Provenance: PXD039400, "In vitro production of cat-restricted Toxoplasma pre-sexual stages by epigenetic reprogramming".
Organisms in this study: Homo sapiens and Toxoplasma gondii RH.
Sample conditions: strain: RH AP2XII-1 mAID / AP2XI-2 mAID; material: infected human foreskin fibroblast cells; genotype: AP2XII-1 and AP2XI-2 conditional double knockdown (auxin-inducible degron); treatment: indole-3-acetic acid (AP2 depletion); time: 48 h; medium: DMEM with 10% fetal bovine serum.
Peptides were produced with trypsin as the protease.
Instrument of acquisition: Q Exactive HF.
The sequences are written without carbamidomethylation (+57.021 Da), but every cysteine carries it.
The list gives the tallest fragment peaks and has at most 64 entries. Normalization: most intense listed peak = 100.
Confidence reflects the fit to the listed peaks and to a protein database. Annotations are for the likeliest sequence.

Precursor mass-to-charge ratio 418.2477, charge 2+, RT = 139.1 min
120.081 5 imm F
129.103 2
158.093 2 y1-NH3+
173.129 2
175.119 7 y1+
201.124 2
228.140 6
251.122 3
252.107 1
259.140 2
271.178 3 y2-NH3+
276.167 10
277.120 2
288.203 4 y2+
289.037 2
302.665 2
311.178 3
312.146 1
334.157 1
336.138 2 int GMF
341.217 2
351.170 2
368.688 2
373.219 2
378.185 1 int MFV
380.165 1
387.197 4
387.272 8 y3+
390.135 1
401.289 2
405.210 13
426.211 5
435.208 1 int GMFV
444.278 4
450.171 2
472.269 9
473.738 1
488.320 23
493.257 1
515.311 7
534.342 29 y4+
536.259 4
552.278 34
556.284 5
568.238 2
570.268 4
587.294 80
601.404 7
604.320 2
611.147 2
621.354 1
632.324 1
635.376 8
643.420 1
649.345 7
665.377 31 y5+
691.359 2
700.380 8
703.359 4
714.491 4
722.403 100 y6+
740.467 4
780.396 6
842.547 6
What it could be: {"LGMFVLR": 0.99}
Modified residues: none
Molecular formula: C39H66N10O8S
Monoisotopic mass: 834.4786 Da
Mass error: +2.7 ppm
Bonds covered: 6 of 6
Order taken from the database: none
Probably co-isolated: RAPFDLFETR, charge 3, m/z 417.89; its peaks: y2+ 276.167, y3+ 405.210, b4+ 472.269, y4+ 552.278, b5+ 587.294, b6+ 700.380, y6+ 780.396